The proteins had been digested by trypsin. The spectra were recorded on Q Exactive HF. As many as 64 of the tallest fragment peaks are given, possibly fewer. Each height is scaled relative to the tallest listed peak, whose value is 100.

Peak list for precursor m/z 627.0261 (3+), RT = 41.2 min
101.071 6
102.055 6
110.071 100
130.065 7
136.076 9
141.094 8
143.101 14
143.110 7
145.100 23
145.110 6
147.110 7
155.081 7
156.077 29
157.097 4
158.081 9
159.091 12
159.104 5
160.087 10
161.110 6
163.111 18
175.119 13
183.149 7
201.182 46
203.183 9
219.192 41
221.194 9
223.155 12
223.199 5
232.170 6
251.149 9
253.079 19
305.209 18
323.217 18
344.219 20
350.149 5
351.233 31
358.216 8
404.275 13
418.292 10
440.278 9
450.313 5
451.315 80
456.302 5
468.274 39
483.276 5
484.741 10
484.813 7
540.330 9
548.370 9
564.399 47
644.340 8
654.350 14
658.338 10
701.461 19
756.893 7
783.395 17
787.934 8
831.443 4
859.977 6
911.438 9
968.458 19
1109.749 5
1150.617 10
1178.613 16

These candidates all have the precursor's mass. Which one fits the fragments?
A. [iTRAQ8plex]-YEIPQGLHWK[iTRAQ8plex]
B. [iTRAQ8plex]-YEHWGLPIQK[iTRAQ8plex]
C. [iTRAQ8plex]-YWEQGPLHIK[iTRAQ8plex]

Best fit: C
Tally of matched b and y ions: 2 for A, 2 for B and 11 for C.

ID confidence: high, 99%
Assignments:
ion	m/z
immonium Q	101.071
immonium E	102.055
immonium H	110.071
immonium Y	136.076
internal GP	155.081
immonium W	159.091
internal LH-CO	223.155
internal LH	251.149
whole tag	305.209
y3 2+	351.233
a1	440.278
y1	451.315
y5 2+	456.302
b1	468.274
y6 2+	484.813
y7-NH3 2+	540.330
y2	564.399
b2	654.350
b8 2+	658.338
y3	701.461
b3	783.395
a7	1150.617
b7	1178.613